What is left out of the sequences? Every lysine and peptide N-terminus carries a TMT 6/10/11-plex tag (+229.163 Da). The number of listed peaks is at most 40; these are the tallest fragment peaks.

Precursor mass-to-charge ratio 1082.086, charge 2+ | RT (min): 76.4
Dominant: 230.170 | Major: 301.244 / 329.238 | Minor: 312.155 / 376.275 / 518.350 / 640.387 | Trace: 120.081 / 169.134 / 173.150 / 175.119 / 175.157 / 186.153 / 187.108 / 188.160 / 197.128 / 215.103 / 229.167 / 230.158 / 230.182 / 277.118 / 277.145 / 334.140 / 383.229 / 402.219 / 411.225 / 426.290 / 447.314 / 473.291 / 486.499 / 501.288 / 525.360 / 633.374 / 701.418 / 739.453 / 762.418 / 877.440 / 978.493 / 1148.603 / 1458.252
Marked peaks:
376.275 → y1 +K
447.314 → y2 +A
518.350 → y3 +A
633.374 → y4 +D
762.418 → y5 +E
877.440 → y6 +D
978.493 → y7 +T
1148.603 → y9 +GI
329.238 → b1 +V
426.290 → b2 +P
525.360 → b3 +V
640.387 → b4 +D
739.453 → b5 +V
301.244 → a1
169.134 → int(PV-CO)
187.108 → int(VD-CO)
197.128 → int(PV)
215.103 → int(VD)
277.118 → int(FE)
312.155 → int(PVD)
334.140 → int(FEG)
411.225 → int(PVDV)
120.081 → immonium F
230.170 → whole tag
Proposed sequence: VPVDVFEGITDEDAAK (99%)
Formula: C91[13C]8H157N19[15N]2O32
Matched intensity: 84%
Bonds covered: 13 of 15
Neutral mass: 2162.157 Da
Order not fixed by the main ion series: F6-E7, G8-I9

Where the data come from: organism=Lathyrus oleraceus subsp. oleraceus. The sample: material: seed protein isolate. Proteins were cut into peptides with trypsin. Instrument = Q Exactive; fragmentation = HCD.